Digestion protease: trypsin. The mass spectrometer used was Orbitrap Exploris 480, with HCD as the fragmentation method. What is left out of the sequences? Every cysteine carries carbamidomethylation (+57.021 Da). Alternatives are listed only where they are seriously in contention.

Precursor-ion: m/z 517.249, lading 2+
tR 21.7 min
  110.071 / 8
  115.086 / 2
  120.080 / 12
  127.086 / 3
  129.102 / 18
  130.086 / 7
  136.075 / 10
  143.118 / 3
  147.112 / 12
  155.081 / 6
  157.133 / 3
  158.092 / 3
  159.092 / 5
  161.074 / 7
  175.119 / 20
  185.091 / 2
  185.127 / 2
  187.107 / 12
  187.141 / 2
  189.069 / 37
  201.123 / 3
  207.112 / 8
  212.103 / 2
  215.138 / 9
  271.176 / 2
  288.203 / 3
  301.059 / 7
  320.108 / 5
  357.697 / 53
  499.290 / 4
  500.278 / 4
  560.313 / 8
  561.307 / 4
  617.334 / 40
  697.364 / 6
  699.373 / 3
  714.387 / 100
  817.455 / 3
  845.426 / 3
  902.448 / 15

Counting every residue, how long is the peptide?
10 residues in total.

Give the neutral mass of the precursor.
Evaluating 2 × (m/z − 1.00728) gives 1032.483 Da.

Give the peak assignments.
[(175.119, "y1 +R"), (288.203, "y2 +I"), (560.313, "y5 +GNT"), (617.334, "y6 +G"), (714.387, "y7 +P"), (357.697, "y7^2"), (845.426, "y8 +M"), (902.448, "y9 +G"), (189.069, "b2 +MG"), (320.108, "b3 +M"), (158.092, "y1-17"), (271.176, "y2-17"), (697.364, "y7-17"), (161.074, "a2"), (127.086, "int(PG-28)"), (155.081, "int(PG)"), (212.103, "int(PGG)"), (215.138, "int(TI)")]

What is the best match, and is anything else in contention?
MGMPGGNTIR
Confidence in the match: almost certain